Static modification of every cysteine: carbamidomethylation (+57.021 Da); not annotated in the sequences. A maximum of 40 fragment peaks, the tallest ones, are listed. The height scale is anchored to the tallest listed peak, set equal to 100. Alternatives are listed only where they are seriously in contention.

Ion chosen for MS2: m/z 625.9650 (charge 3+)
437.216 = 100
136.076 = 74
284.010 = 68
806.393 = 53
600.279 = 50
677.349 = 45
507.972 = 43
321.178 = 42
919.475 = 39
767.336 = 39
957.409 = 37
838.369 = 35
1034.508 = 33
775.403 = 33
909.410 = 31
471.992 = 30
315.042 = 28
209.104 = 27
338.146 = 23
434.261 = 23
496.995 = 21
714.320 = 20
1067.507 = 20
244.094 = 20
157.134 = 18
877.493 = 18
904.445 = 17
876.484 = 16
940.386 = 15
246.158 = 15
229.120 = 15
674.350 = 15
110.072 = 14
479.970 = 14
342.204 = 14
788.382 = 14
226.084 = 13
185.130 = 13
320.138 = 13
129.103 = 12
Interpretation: HAEVYNQDLENELSSK
Reliability: almost certain, 99%
PTMs: none
Chemical formula: C79H122N22O31
Mass error: +4.5 ppm
Bond coverage: 11 of 15
Protein's organism: Homo sapiens
Fragment annotation:
  110.07 imm H
  129.10 y1-H2O
  136.08 imm Y
  209.10 b2
  229.12 internal-EV
  244.09 internal-QD
  320.14 b3-H2O
  321.18 y3
  338.15 b3
  434.26 y4
  437.22 b4
  600.28 b5
  677.35 y6
  714.32 b6
  788.38 y7-H2O
  806.39 y7
  919.48 y8
  940.39 b8-NH3
  957.41 b8
  1034.51 y9

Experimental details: The sample was obtained from Homo sapiens. Digested with trypsin. Fragmentation technique: HCD.